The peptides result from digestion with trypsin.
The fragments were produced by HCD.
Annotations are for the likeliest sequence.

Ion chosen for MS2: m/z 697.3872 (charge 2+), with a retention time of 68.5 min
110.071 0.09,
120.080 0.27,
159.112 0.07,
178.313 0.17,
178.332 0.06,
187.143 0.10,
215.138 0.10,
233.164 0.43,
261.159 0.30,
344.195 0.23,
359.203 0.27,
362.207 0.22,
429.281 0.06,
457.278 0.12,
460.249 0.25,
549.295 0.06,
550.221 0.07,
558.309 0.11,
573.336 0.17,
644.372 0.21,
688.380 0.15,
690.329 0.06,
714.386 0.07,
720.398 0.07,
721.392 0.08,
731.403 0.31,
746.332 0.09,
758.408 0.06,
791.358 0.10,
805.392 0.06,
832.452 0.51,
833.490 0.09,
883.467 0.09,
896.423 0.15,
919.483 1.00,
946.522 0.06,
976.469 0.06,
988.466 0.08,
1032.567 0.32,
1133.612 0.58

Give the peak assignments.
| m/z | ion |
|---|---|
| 359.203 | y3 +PSR |
| 460.249 | y4 +T |
| 573.336 | y5 +L |
| 644.372 | y6 +A |
| 731.403 | y7 +S |
| 832.452 | y8 +T |
| 919.483 | y9 +S |
| 1032.567 | y10 +L |
| 1133.612 | y11 +T |
| 261.159 | b2 +FL |
| 362.207 | b3 +T |
| 558.309 | y11-H2O^2 |
| 344.195 | b3-H2O |
| 457.278 | b4-H2O |
| 233.164 | a2 |
| 688.380 | precursor-H2O^2 |
| 187.143 | LT-CO internal |
| 215.138 | LT internal |
| 120.080 | Imm-F |

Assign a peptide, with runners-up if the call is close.
FLTLSTSALTPSR (0.99)

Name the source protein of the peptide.
RNA binding protein (AAT19DRAFT_12557, A0A2T0AGK1, Rhodotorula toruloides), residues 375 to 387.

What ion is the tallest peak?
Assignment for m/z 919.483: y9, i.e. the last 9 residues (STSALTPSR), charge 1+.